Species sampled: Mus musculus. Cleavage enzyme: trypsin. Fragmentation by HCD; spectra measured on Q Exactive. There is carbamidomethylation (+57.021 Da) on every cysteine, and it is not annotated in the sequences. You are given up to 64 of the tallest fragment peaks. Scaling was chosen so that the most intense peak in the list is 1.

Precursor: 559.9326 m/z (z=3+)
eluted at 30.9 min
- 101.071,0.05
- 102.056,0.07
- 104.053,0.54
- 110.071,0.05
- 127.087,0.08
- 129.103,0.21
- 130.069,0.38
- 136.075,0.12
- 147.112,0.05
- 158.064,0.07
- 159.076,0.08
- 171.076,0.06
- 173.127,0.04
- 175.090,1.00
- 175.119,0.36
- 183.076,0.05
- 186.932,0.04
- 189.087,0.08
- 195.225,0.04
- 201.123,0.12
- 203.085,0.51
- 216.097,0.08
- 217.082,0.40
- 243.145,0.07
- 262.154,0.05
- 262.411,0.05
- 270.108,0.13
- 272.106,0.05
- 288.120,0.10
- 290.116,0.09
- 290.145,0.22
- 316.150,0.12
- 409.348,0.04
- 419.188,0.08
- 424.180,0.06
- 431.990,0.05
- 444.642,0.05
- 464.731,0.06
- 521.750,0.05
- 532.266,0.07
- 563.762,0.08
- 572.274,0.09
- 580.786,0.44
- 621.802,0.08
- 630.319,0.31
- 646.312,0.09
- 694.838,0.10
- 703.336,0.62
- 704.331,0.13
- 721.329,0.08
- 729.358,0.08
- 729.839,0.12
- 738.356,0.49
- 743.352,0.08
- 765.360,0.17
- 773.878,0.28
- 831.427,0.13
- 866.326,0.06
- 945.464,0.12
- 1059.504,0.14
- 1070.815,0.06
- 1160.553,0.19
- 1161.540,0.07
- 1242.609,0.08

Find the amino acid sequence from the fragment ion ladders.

Since the precursor at m/z 559.9326 has charge 3+, its neutral mass is 1676.776 Da.

From a start of water plus a proton (19.018), the y ions read from the C-terminal end:
y1 175.119: +156.101 = R
y2 290.145: +115.026 = D
y3 419.188: +129.043 = E
y4 532.266: +113.078 = L/I
y5 646.312: +114.046 = N
y6 703.336: +57.024 = G
y7 831.427: +128.091 = K
y8 945.464: +114.037 = N
y10 1160.553: +215.089 = a mass that would fit N + T, or Q + S
Remainder from the last y ion to MH+: 517.23 = a gap, left open

b ladder, starting at 1.007 for a proton, read from the N-terminus:
b2 203.085: +202.078 = a mass that would fit A + M, or D + S, or T + T
b3 290.116: +87.031 = S

Across the two ladders, b 290.116 to the complement of y 1160.553: 228.12 = a mass that would fit D + L/I, or E + V

These steps get as far as [202.078 Da]S[228.12 Da][215.089 Da]NKGNLEDR, leaving the gaps open. I and L are not distinguished.

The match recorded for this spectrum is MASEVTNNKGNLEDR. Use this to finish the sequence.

MA weighs 202.078, for the gap of 202.078.
EV weighs 228.111, for the gap of 228.12.
TN weighs 215.091, for the gap of 215.089.
The peptide's calculated mass is 1676.779 Da.

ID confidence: 99%
Matched peaks: y1 (175.12), y2 (290.15), y3 (419.19), y4 (532.27), y5 (646.31), y6 (703.34), y7 (831.43), y8 (945.46), y10 (1160.55), y10++ (580.79), y11++ (630.32), y13++ (738.36), y14++ (773.88), b2 (203.09), b3 (290.12), y8-NH3++ (464.73), y9-NH3++ (521.75), y10-NH3++ (572.27), y11-NH3 (1242.61), y13-H2O++ (729.36), y13-NH3++ (729.84), y14-NH3++ (765.36), b3-H2O (272.11), a2 (175.09), AS internal (159.08), VT-CO internal (173.13), SE-CO internal (189.09), VT internal (201.12), TN internal (216.10), SE internal (217.08), NK internal (243.15), ASE-H2O internal (270.11), ASE internal (288.12), SEV internal (316.15), immonium E (102.06), immonium M (104.05)